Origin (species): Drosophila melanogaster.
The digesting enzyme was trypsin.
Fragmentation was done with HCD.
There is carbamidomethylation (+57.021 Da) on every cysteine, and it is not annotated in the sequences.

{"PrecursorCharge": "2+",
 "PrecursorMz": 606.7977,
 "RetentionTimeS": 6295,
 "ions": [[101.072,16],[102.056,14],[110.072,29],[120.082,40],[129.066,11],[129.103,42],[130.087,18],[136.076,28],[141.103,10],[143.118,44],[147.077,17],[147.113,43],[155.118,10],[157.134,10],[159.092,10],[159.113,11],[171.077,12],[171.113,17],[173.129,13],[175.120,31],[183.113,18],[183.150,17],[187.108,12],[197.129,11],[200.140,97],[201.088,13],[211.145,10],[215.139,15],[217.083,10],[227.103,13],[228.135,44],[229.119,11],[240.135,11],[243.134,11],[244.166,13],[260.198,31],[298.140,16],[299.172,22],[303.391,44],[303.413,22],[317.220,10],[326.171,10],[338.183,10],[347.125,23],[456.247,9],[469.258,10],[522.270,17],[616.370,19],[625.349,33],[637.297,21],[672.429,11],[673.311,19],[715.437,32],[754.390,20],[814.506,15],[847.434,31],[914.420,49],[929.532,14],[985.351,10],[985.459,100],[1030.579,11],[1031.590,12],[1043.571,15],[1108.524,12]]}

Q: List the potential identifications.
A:
1. NLACEGVFFR (high, 99%)

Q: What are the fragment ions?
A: 175.120 (y1), 469.258 (y3), 625.349 (y5), 754.390 (y6), 914.420 (y7), 985.459 (y8), 228.135 (b2), 299.172 (b3), 200.140 (a2), 102.056 (imm. E), 120.082 (imm. F)